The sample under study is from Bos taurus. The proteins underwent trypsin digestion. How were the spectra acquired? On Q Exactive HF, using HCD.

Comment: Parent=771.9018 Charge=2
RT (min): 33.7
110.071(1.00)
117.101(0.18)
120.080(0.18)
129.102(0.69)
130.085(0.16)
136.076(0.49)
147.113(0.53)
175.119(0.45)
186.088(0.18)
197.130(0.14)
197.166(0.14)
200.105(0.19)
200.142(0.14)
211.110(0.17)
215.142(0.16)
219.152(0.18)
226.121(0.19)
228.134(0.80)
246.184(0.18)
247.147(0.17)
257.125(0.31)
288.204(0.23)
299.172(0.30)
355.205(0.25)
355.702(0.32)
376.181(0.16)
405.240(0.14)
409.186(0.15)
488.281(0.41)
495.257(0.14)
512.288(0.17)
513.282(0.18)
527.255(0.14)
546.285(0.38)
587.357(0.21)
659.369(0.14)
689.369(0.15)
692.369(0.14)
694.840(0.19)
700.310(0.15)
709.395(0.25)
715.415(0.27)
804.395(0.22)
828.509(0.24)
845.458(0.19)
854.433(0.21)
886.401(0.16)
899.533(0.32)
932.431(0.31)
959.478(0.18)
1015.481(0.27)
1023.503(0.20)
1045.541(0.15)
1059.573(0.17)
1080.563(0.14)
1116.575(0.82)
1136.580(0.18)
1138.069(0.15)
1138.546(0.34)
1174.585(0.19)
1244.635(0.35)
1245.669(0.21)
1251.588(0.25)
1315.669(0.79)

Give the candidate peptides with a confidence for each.
VQAQGC[+57.0215]ALQVAELR
Reliability: confident

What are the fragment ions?
y10 (1116.575), b2 (228.134), y12 (1315.669), y1 (175.119), y4 (488.281), y11 (1244.635), y8 (899.533), AQG internal (257.125), b3 (299.172), y6 (715.415), y7 (828.509), y2 (288.204), y5 (587.357), y9 (1059.573), b2-NH3 (211.110), a2 (200.142)

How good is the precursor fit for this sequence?
The theoretical m/z is 771.9065, which gives an error of -6.1 ppm.